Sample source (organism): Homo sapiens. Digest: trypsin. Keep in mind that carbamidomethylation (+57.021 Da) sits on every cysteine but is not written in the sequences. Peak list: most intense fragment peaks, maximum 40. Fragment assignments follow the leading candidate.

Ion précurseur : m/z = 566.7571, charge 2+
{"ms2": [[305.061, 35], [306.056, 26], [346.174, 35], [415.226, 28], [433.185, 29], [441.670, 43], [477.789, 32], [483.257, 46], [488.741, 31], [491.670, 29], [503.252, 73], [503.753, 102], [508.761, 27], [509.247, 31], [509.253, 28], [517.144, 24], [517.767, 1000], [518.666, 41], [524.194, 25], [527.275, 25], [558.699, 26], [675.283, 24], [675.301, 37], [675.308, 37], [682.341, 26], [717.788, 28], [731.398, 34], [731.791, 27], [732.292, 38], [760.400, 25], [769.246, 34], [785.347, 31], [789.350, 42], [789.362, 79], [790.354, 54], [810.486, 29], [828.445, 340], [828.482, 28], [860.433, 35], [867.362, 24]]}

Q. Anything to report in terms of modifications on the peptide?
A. Yes, phosphorylation on S1.

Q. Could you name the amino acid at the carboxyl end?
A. K, lysine.

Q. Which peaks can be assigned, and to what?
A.
* 731.398 = y6
* 828.445 = y7 +P
* 483.257 = y8++ +H
* 305.061 = b2 +S(+79.97)H
* 433.185 = b4-H3PO4
* 675.308 = b6-H3PO4
* 789.350 = b7-H3PO4
* 517.767 = prec-H3PO4++
* 682.341 = int(PELENV)

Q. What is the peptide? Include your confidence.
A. S(+79.97)HPELENVK (prob. 99%)

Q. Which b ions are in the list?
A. b2.

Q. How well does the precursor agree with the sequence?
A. From the calculated m/z, 566.7554, an error of +3.1 ppm follows.

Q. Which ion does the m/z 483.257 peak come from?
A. m/z 483.257 is y8++: the last 8 residues (HPELENVK), charge 2+.